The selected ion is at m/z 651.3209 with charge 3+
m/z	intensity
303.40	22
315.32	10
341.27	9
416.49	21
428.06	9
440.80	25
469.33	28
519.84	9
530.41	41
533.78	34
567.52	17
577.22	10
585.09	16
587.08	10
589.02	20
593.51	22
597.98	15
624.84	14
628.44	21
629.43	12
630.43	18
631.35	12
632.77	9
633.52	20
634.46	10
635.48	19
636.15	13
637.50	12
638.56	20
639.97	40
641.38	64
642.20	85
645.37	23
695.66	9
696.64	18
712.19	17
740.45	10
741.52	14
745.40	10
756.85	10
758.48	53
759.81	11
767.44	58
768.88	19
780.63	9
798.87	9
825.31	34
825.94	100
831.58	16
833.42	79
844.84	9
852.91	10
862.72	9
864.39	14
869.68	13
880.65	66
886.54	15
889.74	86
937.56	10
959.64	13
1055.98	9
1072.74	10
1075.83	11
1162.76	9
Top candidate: (+43.01)-HADTVAELGEQIDNLQR (prob. 0.75)
Neutral mass: 1950.941 Da
Fragment ions: {"303.40": "y2", "416.49": "y3", "440.80": "b8^2", "469.33": "b9^2", "530.41": "y4", "533.78": "b10^2", "567.52": "b5", "593.51": "y10^2", "597.98": "b11^2", "628.44": "y5-NH3", "629.43": "y5-NH3 M+1", "638.56": "b6", "712.19": "b13^2", "741.52": "y6-NH3", "758.48": "y6", "767.44": "b7", "768.88": "b14^2", "825.31": "b15^2", "880.65": "b8", "886.54": "y7", "889.74": "b16^2", "937.56": "b9", "1072.74": "y9"}

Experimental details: The sample was obtained from Mus musculus. Sample details: strain: C57BL/6J; material: soleus muscle; treatment: hypergravity. Digestion of the proteins employed trypsin. Data were collected on LTQ Orbitrap Elite. Low-resolution MS/MS; allow 0.5 m/z on fragment masses.